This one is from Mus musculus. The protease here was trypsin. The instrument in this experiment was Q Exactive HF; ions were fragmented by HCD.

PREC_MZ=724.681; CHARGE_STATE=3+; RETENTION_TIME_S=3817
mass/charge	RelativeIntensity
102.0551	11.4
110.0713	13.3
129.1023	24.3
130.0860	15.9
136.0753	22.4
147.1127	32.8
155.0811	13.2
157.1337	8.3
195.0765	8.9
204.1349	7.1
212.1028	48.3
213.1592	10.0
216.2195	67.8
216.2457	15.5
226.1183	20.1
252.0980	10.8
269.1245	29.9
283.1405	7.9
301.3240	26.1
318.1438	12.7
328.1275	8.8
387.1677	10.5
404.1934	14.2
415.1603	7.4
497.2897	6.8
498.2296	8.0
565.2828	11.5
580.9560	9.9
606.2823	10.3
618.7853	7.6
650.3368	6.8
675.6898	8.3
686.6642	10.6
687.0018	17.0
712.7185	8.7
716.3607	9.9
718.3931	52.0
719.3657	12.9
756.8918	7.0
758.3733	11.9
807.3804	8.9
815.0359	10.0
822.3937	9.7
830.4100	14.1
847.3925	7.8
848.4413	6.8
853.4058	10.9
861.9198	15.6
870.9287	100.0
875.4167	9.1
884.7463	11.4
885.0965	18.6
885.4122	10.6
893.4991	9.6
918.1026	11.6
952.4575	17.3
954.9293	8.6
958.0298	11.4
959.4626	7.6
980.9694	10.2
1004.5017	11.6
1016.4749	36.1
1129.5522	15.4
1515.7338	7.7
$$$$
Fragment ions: y16 2+ (870.9287); b2 (212.1028); y9 (1016.4749); y1 (147.1127); b3 (269.1245); y1-H2O (129.1023); immonium Y (136.0753); int PQ (226.1183); y17 2+ (952.4575); y19 3+ M+1 (687.0018); y1-NH3 (130.0860); y16-H2O 2+ (861.9198); y10 (1129.5522); y7 (830.4100); immonium H (110.0713); int PG (155.0811); int PGY (318.1438); y14 2+ (758.3733); y10 2+ (565.2828); immonium E (102.0551); b3-NH3 (252.0980); y19 3+ (686.6642); y18 2+ (980.9694); y15 2+ (822.3937); b2-NH3 (195.0765); y14 (1515.7338); y8 (959.4626); b4-NH3 (415.1603); y2 (204.1349); y4 (497.2897); y12 2+ (650.3368)
Top hit: NPGYPQSEGLLGECMVRHGK
Assignment confidence: confident
Runners-up: none in contention
Chemical formula: C92H146N28O29S2 | Calculated monoisotopic mass: 2171.0252 Da | Matched intensity: 56% | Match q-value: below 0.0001 | Protein: Endophilin-A2 (Sh3gl1, Q62419) | Species: Mus musculus | Precursor neutral mass: 2171.021 Da | Order not fixed by the main ion series: S7-E8, G9-L10, C14-V16, R17-H18